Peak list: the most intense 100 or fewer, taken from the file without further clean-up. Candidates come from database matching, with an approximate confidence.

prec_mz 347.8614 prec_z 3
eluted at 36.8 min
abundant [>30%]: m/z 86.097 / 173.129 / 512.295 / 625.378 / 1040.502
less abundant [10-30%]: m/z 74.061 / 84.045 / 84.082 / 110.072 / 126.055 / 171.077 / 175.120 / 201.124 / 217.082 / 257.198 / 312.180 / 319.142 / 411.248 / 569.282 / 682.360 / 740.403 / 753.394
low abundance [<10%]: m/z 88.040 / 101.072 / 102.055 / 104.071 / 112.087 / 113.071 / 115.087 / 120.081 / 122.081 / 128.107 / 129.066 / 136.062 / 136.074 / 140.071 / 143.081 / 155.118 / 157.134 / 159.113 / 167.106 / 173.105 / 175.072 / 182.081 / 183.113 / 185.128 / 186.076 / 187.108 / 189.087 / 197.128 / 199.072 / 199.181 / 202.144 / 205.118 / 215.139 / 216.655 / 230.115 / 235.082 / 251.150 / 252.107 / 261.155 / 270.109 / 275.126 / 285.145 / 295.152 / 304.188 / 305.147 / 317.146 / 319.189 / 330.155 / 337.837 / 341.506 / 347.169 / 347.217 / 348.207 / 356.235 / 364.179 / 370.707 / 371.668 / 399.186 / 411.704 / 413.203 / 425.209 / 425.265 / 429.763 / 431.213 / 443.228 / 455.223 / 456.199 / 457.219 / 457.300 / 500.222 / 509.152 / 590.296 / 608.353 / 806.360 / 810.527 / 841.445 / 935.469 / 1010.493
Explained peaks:
y(1) +R 175.120
y(2) +H 312.180
y(3) +V 411.248
y(4) +T 512.295
y(5) +L 625.378
y(6) +D 740.403
y(6)++ 370.707
b(2) +TV 201.124
y(2)-NH3 295.152
y(5)-NH3 608.353
y(5)-H2O++ 304.188
b(2)-H2O 183.113
b(4)-H2O 399.186
a(1) 74.061
a(2) 173.129
TD-CO internal 189.087
LT-H2O internal 197.128
TD-H2O internal 199.072
LT internal 215.139
TD internal 217.082
TDLT internal 431.213
imm(L/I) 86.097
imm(D) 88.040
imm(H) 110.072
imm(R-NH3) 112.087
Leading candidate: TVTDLTVHR (confidence 0.99)
Modified residues: none | Chemical formula: C44H76N14O15 | Mass error: +0.9 ppm | Protein: Spindle and centriole-associated protein 1 (SPICE1, Q8N0Z3) | Measured neutral mass: 1040.562 Da | Stretches of unproven order: T1-V2

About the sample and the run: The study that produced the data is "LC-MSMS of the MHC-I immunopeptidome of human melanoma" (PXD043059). Organism(s): Homo sapiens. Experimental condition: extract: MHC class I immunoprecipitated peptides. Digestion protocol: none (no protease). The experiment used orbitrap as its mass spectrometer.